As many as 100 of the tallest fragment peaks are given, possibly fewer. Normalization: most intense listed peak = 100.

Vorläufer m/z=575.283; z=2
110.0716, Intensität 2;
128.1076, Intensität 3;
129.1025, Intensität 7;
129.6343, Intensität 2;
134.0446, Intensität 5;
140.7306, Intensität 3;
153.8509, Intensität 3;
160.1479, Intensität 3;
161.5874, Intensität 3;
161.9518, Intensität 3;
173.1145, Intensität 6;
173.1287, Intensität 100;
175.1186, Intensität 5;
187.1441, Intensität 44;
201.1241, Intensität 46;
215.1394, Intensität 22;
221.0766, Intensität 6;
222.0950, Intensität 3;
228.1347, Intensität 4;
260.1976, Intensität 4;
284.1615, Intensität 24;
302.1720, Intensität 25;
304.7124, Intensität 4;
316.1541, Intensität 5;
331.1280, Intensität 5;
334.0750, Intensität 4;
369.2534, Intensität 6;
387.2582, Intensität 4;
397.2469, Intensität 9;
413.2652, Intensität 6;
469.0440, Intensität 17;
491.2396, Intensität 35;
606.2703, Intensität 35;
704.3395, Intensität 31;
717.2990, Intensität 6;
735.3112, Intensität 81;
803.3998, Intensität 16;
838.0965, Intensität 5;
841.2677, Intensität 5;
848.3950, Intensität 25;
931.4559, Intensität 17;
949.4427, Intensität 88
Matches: {"TVTIEN[Deamidated]GMQR": "99%"}
Mods: deamidation on N6
Matched intensity: 75%
Cleavages seen: 6 of 9
Taxon: Homo sapiens
Order not fixed by the main ion series: T1-V2, G7-Q9
Ion assignments:
173.13  a2
175.12  y1
187.14  int(TI-CO)
201.12  b2
215.14  int(TI)
284.16  b3-H2O
302.17  b3
397.25  b4-H2O
491.24  y4
606.27  y5
717.30  y6-H2O
735.31  y6
848.40  y7
949.44  y8

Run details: Species of origin: Homo sapiens. Digestion enzyme: trypsin. Ion dissociation was performed by HCD.